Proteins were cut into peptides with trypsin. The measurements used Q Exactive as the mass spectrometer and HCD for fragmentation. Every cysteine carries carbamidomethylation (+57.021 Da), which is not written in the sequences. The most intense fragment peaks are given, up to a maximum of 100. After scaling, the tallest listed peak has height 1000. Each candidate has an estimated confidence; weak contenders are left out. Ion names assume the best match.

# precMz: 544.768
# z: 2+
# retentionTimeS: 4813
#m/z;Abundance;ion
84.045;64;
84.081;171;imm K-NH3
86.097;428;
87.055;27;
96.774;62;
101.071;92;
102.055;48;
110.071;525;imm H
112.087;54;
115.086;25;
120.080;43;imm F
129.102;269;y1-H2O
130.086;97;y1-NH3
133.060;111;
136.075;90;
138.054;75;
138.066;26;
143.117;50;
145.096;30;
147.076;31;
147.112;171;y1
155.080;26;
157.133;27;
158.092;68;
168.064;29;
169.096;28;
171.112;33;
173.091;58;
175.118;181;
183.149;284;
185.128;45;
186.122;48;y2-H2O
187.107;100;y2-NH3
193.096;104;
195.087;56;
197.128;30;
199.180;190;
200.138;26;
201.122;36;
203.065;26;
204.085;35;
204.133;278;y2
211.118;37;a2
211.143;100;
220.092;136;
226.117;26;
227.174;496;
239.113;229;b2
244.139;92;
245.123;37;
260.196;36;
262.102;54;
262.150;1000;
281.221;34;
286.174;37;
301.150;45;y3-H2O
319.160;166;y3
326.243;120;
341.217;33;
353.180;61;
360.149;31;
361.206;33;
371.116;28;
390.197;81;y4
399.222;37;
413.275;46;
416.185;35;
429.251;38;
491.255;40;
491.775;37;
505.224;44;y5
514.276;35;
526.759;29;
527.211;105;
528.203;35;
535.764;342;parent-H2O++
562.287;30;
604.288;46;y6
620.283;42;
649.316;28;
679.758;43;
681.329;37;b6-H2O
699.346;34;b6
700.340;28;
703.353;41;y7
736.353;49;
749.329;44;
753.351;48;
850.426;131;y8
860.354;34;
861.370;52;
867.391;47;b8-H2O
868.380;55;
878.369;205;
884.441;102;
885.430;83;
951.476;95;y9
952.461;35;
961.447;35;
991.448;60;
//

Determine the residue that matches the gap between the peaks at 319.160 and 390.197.
A gap of 71.037 fits alanine (A), residue mass 71.037.

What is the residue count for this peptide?
Number of residues: 10.

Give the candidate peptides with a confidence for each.
HTFVVDADGK
Probability: 0.90

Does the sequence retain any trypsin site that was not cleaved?
It has none.

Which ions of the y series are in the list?
y1, y2, y3, y4, y5, y6, y7, y8 and y9.